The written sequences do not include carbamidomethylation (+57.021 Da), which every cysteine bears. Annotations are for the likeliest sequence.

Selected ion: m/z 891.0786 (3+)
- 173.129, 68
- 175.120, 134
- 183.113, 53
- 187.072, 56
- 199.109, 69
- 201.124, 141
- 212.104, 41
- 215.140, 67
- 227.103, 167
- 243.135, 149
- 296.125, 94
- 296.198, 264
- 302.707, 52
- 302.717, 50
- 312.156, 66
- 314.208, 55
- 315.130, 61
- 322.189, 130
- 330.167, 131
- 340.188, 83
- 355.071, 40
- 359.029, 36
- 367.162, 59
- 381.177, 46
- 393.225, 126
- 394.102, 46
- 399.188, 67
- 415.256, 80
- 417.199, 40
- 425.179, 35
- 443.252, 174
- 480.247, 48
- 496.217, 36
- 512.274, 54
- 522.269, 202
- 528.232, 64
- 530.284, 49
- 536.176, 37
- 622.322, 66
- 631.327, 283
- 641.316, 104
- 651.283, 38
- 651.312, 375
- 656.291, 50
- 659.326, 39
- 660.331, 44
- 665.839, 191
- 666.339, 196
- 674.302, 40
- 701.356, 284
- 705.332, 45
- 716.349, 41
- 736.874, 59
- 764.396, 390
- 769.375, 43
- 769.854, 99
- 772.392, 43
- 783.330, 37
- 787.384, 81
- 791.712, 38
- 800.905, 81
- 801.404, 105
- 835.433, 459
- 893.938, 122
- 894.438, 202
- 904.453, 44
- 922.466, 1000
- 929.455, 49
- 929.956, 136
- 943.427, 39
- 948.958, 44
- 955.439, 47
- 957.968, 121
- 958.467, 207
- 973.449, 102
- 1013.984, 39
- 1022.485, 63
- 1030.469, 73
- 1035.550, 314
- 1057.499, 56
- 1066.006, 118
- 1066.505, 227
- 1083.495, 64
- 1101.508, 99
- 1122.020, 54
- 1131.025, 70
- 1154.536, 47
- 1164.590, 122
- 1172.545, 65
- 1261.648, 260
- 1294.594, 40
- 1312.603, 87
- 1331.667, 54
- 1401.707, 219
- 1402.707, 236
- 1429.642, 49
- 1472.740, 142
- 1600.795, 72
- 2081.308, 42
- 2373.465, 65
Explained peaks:
y8	922.47
y7	835.43
y6	764.40
y5	651.31
y9	1035.55
y13-H3PO4 2+	701.36
y11 2+	631.33
b3-H2O	296.20
y11	1261.65
y13-H3PO4 isotope	1402.71
y22-H3PO4 2+ isotope	1066.51
y13-H3PO4	1401.71
y20-H3PO4 2+ isotope	958.47
y4	522.27
y18-H3PO4 2+ isotope	894.44
y12-H3PO4 2+ isotope	666.34
y12-H3PO4 2+	665.84
b4	443.25
internal PE	227.10
internal LE	243.14
y14-H3PO4	1472.74
b2	201.12
y1	175.12
internal SLE	330.17
y2	322.19
y3	393.23
y18-H3PO4 2+	893.94
y10	1164.59
y20-H3PO4 2+	957.97
y22-H3PO4 2+	1066.01
y16-H3PO4 2+ isotope	801.40
b6-H2O	641.32
b10	973.45
b12	1101.51
b15-H3PO4	1312.60
internal PEL	340.19
b8	787.38
y16-H3PO4 2+	800.91
a4	415.26
b11	1030.47
y16-H3PO4	1600.80
internal PE-CO	199.11
a2	173.13
internal LE-CO	215.14
internal SLE-H2O	312.16
y11-H2O 2+	622.32
b13	1172.55
b12-H2O	1083.50
y21-H3PO4 2+	1022.49
internal EGAG	315.13
y14-H3PO4 2+	736.87
internal EG	187.07
b3	314.21
b5-H2O	512.27
b2-H2O	183.11
y19-H3PO4 2+	929.46
b5	530.28
b10-H2O	955.44
b13-H2O	1154.54
internal S(ph)PE	394.10
y8-H2O	904.45
y15-H3PO4 2+	772.39
b8-H2O	769.38
b7	716.35
internal SLES	417.20
b6	659.33
Candidate: LSLESEGAGEGAAAS(ph)PELSALEEAFR
Conf.: 99%
Formula: C110H176N29O46P
Error: +2.9 ppm
Protein: Tubulin polymerization-promoting protein (TPPP, O94811)
Protein positions: 31-56
Neutral mass: 2670.214 Da
Order not fixed by the main ion series: L1-S2, G9-E10, A14-S15

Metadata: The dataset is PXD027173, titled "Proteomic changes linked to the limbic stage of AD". The sample was taken from Homo sapiens. The peptides come from proteins digested with trypsin. Measured on Q Exactive HF (HCD).